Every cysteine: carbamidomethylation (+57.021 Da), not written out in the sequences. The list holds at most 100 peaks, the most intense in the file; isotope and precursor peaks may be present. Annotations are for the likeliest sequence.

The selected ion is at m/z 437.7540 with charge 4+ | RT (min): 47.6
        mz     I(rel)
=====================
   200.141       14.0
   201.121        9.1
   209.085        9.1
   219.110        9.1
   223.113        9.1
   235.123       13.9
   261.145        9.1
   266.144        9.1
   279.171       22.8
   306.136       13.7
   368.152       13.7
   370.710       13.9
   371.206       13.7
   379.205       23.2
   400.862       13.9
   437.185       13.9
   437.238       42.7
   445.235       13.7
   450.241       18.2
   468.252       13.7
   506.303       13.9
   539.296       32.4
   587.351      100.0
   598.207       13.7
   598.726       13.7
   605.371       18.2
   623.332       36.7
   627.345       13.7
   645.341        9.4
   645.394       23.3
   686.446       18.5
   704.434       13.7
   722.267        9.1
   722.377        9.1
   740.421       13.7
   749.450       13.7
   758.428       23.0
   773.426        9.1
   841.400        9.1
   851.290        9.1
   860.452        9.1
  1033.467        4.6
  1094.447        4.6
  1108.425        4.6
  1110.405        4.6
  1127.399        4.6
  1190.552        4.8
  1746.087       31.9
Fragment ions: y3 +HSK (371.21), y4 +P (468.25), y5 +A (539.30), b4 (445.24), b6 +LS (645.34), b7 +L (758.43), b11^2 (605.37), y4-18 (450.24), y5-18^2 (261.15), y8-17 (860.45), b6-18 (627.35), b7-18 (740.42), b7-18^2 (370.71)
Call: GHHILSLIQPIAPHSK (confidence 0.90)
Mods: none | Molecular formula: C80H130N24O20 | Calculated mass: 1746.9893 Da | Error: -1.4 ppm | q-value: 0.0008 | Neutral mass: 1746.987 Da

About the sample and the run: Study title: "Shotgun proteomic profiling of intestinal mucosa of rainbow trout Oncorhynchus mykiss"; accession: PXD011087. Sample species: Oncorhynchus mykiss. Sample conditions: material: posterior intestinal mucosa; treatment: mock exposure (sterile tryptic soya broth); time: 3 days post exposure; extract: FASP tryptic digest. Digest: trypsin. Tandem mass spectra were obtained on TripleTOF 5600.